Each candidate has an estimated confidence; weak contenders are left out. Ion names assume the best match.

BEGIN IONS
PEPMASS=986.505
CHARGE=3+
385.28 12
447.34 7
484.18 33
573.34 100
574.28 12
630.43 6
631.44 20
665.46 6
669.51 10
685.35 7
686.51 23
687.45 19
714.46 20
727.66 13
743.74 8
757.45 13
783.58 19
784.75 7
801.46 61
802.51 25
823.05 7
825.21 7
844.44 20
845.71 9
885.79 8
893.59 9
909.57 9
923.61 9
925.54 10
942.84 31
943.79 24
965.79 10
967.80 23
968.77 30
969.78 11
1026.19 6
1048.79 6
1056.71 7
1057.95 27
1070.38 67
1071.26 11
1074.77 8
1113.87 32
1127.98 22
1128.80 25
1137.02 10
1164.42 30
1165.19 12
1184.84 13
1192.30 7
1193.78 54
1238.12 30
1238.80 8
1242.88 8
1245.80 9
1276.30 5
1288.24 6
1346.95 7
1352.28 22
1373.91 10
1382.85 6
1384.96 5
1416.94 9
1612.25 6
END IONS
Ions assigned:
mz,ion
573.34,y5
686.51,y6
757.45,y7
844.44,y8
942.84,y17²⁺
1070.38,y20²⁺
1113.87,y21²⁺
1164.42,y22²⁺
1238.12,y23²⁺
385.28,b3
484.18,b4
631.44,b5
1074.77,b10
1057.95,b19²⁺
1137.02,b21²⁺
714.46,b6-H2O
801.46,b7-H2O
1056.71,b10-H2O
1048.79,b19-H2O²⁺
574.28,y5 iso1
802.51,b7-H2O iso1
Putative peptide: [Carbamidomethyl]-VVEVFTSPSAPSRPVNELFSAIPEDGR
Posterior probability: 40%
Next best: nothing close

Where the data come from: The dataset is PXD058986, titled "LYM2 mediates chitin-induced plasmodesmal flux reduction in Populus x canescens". Organism: Populus tremula x Populus alba. Recorded for this sample: strain: INRA 717-1B4; material: leaf; extract: chitin bead affinity pull-down, SDS-PAGE gel slice in-gel tryptic digest. Proteins were proteolysed with trypsin. Instrument used: LTQ Orbitrap Velos. Fragments were measured at unit resolution, so match them within 0.5 m/z.